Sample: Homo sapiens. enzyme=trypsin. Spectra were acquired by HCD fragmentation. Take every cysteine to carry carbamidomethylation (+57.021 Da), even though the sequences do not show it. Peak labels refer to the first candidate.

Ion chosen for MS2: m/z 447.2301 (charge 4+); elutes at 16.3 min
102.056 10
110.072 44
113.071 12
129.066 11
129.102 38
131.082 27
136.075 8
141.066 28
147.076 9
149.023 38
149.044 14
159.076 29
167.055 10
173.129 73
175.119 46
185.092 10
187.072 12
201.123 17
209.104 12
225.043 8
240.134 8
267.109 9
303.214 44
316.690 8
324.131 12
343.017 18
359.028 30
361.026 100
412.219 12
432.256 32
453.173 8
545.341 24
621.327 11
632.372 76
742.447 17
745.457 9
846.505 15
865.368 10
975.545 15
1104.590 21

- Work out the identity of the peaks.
  y1 at 175.119 | y2 at 303.214 | y3 at 432.256 | y4 at 545.341 | y5 at 632.372 | y5²⁺ at 316.690 | y6 at 745.457 | y7 at 846.505 | y8 at 975.545 | y9 at 1104.590 | y10²⁺ at 621.327 | b2 at 159.076 | b2-H2O at 141.066 | a2 at 131.082 | int. SL-CO at 173.129 | int. DA at 187.072 | int. SL at 201.123 | int. AH at 209.104 | int. HE at 267.109 | int. DAH at 324.131 | int. DAHE at 453.173 | imm E at 102.056 | imm H at 110.072

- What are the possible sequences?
  ASSLDAHEETISIEKR
Probability: 99%
Next best: none in contention

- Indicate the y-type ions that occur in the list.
  y1, y2, y3, y4, y5, y6, y7, y8, y9 and y10.

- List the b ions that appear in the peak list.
  b2.

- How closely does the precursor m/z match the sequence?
  Compared with the calculated m/z (447.2299), the error amounts to +0.5 ppm.